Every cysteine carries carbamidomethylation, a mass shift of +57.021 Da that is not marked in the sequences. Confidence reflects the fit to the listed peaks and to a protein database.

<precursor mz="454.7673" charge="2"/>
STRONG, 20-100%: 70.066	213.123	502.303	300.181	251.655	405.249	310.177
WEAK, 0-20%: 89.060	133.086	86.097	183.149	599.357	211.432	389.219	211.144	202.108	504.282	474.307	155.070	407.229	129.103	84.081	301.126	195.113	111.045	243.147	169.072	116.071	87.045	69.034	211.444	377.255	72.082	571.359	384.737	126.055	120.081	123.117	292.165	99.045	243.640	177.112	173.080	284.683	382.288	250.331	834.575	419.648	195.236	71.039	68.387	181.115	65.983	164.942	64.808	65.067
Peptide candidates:
1) PLPPPPPPP [0.95]
Mods: none | Molecular formula: C46H69N9O10 | Mass error: +3.6 ppm | Share of listed intensity explained: 59% | Bond coverage: 6 of 8 | Observed mass: 907.520 Da
Peaks accounted for: 116.071 = y1 +P | 213.123 = y2 +P | 310.177 = y3 +P | 407.229 = y4 +P | 504.282 = y5 +P | 211.144 = b2 +PL | 405.249 = b4 +PP | 502.303 = b5 +P | 599.357 = b6 +P | 195.113 = y2-18 | 292.165 = y3-18 | 389.219 = y4-18 | 183.149 = a2 | 377.255 = a4 | 474.307 = a5 | 571.359 = a6 | 70.066 = imm P | 86.097 = imm L/I

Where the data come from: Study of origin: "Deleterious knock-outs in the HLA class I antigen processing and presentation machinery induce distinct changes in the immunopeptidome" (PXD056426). Origin (species): Homo sapiens. Conditions of this sample: strain: HAP1; material: cultured cells; extract: HLA class I immunopeptides (W6/32 immunoprecipitation). The peptides result from digestion with trypsin. Instrument: Q Exactive HF; fragmentation: HCD.